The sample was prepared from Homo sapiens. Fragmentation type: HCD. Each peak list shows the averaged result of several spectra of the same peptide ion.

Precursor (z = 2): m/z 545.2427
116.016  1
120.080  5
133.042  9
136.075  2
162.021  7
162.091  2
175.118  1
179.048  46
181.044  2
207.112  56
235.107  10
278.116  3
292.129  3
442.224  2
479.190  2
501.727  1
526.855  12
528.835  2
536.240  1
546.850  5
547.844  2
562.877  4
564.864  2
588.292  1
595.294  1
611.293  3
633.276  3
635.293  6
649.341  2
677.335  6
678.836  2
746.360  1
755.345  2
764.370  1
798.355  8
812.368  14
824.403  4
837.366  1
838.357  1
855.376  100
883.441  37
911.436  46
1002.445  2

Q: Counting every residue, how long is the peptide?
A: Residues: 10.

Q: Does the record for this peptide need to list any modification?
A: Yes, the peptide has carbamidomethylation on C10.

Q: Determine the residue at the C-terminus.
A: Cysteine (C)

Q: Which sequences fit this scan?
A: SFGYRSGGVC[Carbamidomethyl]
Match confidence: very strong

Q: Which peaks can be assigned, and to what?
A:
  179.048 y1
  278.116 y2
  479.190 y5
  635.293 y6
  798.355 y7
  855.376 y8
  1002.445 y9
  501.727 y9²⁺
  235.107 b2
  292.129 b3
  611.293 b5
  755.345 b7
  812.368 b8
  911.436 b9
  837.366 y8-H2O
  838.357 y8-NH3
  207.112 a2
  883.441 a9
  536.240 precursor-H2O²⁺
  120.080 F immonium
  133.042 C(cam) immonium
  136.075 Y immonium

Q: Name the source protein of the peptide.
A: Keratin, type II cuticular Hb3 (KRT83, P78385), residues 67 to 76; number of other genes with the same peptide: 3.

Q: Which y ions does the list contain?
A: y1, y2, y5, y6, y7, y8 and y9.

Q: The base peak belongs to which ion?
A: Ion: y8. m/z: 855.376. Corresponds to the last 8 residues (GYRSGGVC), charge 1+.

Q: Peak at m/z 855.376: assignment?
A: m/z 855.376 represents y8, namely the last 8 residues (GYRSGGVC), charge 1+.